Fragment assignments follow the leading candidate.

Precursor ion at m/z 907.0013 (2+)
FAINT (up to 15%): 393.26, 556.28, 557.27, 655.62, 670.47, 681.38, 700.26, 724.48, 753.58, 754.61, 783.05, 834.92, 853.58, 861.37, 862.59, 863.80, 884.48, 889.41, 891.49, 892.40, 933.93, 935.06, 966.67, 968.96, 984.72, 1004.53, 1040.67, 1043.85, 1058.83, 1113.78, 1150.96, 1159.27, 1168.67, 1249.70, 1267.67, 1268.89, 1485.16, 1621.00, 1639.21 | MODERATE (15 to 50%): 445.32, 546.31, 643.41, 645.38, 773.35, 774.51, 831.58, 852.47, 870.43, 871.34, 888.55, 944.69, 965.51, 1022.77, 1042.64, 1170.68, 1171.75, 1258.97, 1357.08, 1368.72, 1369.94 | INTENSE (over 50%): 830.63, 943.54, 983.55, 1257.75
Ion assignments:
445.32  y4
546.31  y5
556.28  b7
643.41  b8
645.38  y6
700.26  b9
773.35  y8
774.51  y8+i
830.63  y9
831.58  y9+i
852.47  b11-18
853.58  b11-18+i
870.43  b11
943.54  y10
944.69  y10+i
965.51  b12-18
966.67  b12-18+i
983.55  b12
984.72  b12+i
1040.67  b13
1042.64  y11
1113.78  y12
1168.67  b15
1170.68  y13
1249.70  b16-18
1257.75  y14
1267.67  b16
1368.72  b17
1621.00  b20-18
Leading candidate: GASIGAVSGAVIGGAVTGNVR - 99%
Modified residues: none
Molecular formula: C76H133N25O26
Error: +1.5 ppm
Bond coverage: 10 of 20
Neutral mass: 1811.988 Da

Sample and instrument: enzyme=trypsin. Tandem mass spectra were obtained on LTQ Orbitrap Elite. Fragment masses are of low resolution, good to about 0.5 m/z.